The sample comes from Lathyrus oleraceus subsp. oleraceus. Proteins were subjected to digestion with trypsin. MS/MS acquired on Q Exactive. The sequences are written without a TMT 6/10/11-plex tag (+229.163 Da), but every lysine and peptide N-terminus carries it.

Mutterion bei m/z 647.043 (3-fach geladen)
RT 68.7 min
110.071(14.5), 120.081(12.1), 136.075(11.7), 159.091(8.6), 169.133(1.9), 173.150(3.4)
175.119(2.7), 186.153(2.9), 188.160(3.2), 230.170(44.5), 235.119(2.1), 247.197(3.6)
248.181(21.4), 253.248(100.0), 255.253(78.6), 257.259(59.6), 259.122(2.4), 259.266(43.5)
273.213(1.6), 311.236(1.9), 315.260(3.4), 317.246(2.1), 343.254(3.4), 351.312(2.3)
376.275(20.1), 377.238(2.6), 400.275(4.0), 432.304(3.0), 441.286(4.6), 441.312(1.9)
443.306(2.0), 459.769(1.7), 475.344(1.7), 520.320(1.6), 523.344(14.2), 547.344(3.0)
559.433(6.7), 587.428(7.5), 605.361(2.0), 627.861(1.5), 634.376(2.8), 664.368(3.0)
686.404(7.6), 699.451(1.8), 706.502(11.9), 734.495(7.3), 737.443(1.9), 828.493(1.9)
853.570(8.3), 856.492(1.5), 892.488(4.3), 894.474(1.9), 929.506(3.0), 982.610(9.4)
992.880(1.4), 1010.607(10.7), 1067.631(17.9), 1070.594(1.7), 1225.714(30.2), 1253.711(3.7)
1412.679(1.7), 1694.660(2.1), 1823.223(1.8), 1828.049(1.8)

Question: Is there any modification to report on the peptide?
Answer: No modifications to list.

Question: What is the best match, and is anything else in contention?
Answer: KFFEGWYFK, probability 0.99

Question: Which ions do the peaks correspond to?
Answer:
- y1, 376.275
- y2, 523.344
- y3, 686.404
- y5, 929.506
- b1, 587.428
- b2, 734.495
- b3²⁺, 441.286
- b4, 1010.607
- b5, 1067.631
- b6, 1253.711
- a1, 559.433
- a2, 706.502
- a3, 853.570
- a4, 982.610
- a6, 1225.714
- imm. F, 120.081
- imm. Y, 136.075
- imm. W, 159.091
- tag ion, 230.170

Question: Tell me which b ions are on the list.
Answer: b1, b2, b3, b4, b5 and b6.

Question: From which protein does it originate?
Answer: Tocopherol cyclase (KIW84_050747, A0A9D5ACW0, Pisum sativum), residues 94 to 102.